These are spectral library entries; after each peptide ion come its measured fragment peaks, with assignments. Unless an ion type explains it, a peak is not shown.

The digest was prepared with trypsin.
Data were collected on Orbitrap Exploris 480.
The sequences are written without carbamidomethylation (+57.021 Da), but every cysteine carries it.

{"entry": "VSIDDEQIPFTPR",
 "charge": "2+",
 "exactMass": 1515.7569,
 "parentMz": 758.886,
 "peak_mz": [120.081,159.113,169.097,173.128,175.119,183.149,187.108,201.123,211.144,229.118,245.077,255.145,258.109,272.173,282.181,316.150,344.145,360.103,373.220,431.178,488.161,512.234,600.317,617.340,730.424,769.336,787.346,841.451,858.484,987.527,1102.555,1199.567,1200.556,1217.580,1330.660,1417.691],
 "intensity": [9.79,3.41,2.61,4.86,6.45,4.18,7.83,5.18,3.48,2.70,2.76,2.55,2.61,8.68,6.80,3.12,2.70,2.57,3.53,1.95,4.16,2.37,2.59,100.00,15.36,3.03,3.05,3.19,20.31,14.93,12.28,1.89,2.16,37.84,4.77,5.68],
 "ion": ["immonium F","a2","b2-H2O","int. SI-CO","y1","int. IP-CO","b2","int. SI","int. IP","int. ID","int. DE","y2-NH3","int. EQ","y2","b3-H2O","int. SID","int. IDD","int. DDE","y3","int. SIDD","int. DDEQ","b5-H2O","y5-NH3","y5","y6","b7-H2O","b7","y7-NH3","y7","y8","y9","y10-H2O","y10-NH3","y10","y11","y12"]}
Certainty: 0.99

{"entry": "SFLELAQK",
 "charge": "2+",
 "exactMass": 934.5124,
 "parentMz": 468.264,
 "peak_mz": [120.081,129.102,130.086,147.113,157.133,185.128,200.103,207.113,215.139,233.165,235.108,243.134,257.161,258.145,261.159,275.172,296.161,313.187,314.171,329.182,346.208,348.191,356.218,427.255,442.229,442.267,459.293,570.324,588.335,684.393,701.419,848.486],
 "intensity": [50.68,12.99,6.25,12.63,2.06,2.66,3.87,100.00,6.08,18.33,28.74,13.00,6.99,11.94,8.80,8.77,1.78,3.40,2.59,1.62,14.77,1.98,7.69,5.07,2.43,1.75,21.46,5.64,32.37,3.92,65.33,2.01],
 "ion": ["immonium F","y1-H2O","y1-NH3","y1","int. LA-CO","int. LA","int. AQ","a2","int. LE-CO","int. FL-CO","b2","int. LE","y2-H2O","y2-NH3","int. FL","y2","int. ELA-H2O","int. LAQ","int. ELA","y3-NH3","y3","b3","int. LEL","int. LELA","int. ELAQ","y4-NH3","y4","y5-H2O","y5","y6-NH3","y6","y7"]}
Certainty: 0.99